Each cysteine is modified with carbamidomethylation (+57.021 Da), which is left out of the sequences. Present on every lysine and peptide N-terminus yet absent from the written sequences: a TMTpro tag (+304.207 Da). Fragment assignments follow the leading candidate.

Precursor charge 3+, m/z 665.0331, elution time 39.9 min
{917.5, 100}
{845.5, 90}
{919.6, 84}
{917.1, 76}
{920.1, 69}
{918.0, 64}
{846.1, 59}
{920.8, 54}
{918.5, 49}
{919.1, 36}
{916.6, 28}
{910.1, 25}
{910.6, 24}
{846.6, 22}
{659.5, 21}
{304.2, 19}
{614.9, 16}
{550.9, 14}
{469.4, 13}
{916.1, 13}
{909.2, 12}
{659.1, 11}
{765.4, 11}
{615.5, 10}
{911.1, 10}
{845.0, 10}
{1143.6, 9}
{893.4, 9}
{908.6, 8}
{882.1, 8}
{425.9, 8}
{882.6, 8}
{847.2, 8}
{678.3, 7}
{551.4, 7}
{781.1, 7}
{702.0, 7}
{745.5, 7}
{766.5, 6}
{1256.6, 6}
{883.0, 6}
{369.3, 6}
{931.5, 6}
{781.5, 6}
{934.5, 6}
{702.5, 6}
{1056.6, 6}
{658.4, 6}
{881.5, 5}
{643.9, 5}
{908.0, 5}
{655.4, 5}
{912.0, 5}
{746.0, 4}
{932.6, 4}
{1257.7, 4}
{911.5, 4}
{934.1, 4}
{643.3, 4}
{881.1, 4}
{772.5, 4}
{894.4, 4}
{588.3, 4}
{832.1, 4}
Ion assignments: {"y2": 304.2, "y6": 678.3, "y7": 765.4, "y8": 893.4, "y9": 1056.6, "y10": 1143.6, "y11": 1256.6, "b1^2": 369.3, "b2^2": 425.9, "b3^2": 469.4, "b4^2": 550.9, "b5^2": 614.9, "b6^2": 658.4, "b7^2": 702.0, "b8^2": 745.5, "b9^2": 781.1, "b10^2": 845.5, "b11^2": 910.1, "b3-18": 919.6, "y7 M+1": 766.5, "y8 M+1": 894.4, "y11 M+1": 1257.7}
ID: KISYQSSSAEER
Confidence: confident, 99%
PTMs: only the fixed ones; Chemical formula: C73[13C]14H143N19[15N]4O29; Calculated monoisotopic mass: 1992.0773 Da; Error: +0.1 ppm; Intensity explained: 31%; Cleavages seen: 11 of 11; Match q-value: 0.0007; Observed mass: 1992.077 Da; Specificity: one end was not made by the enzyme

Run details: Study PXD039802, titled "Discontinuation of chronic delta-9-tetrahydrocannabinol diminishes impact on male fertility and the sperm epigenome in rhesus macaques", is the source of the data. The specimen is from Macaca mulatta. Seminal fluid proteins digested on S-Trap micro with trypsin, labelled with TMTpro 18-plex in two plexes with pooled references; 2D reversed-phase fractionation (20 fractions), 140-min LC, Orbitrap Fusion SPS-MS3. The proteins had been digested by trypsin. Instrument for these spectra: Orbitrap Fusion. MS2 resolution: low (0.5 m/z tolerance).